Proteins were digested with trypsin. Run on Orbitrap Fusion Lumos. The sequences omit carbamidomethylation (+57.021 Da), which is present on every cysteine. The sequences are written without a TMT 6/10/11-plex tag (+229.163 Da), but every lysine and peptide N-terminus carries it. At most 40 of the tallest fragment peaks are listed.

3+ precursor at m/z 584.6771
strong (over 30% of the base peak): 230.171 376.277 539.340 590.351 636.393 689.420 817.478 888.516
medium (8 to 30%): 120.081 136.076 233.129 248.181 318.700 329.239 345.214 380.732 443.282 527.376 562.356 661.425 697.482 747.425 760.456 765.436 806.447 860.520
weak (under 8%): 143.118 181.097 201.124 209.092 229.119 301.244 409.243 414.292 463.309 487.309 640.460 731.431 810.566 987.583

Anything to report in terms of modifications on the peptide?
Nope.

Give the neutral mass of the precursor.
1751.009 Da, the result of (m/z minus 1.00728) times 3.

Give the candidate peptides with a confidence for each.
* VNFVAGAVEPYK (secure)

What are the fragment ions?
imm(F) at 120.08, imm(Y) at 136.08, int VE-CO at 201.12, int VE at 229.12, tag ion at 230.17, a1 at 301.24, y3²⁺ at 318.70, b1 at 329.24, y1 at 376.28, b2 at 443.28, y2 at 539.34, a3 at 562.36, b3 at 590.35, y3 at 636.39, a4 at 661.43, b4 at 689.42, y4-H2O at 747.43, b5 at 760.46, y4 at 765.44, b6 at 817.48, a7 at 860.52, b7 at 888.52, b8 at 987.58

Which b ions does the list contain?
b1, b2, b3, b4, b5, b6, b7 and b8.

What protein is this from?
V-type proton ATPase subunit a (Tcirg1, Q91W06), residues 168 to 179.

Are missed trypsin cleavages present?
Count: 0.

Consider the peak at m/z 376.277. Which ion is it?
The identity of the m/z 376.277 peak is y1: the last residue (K), charge 1+.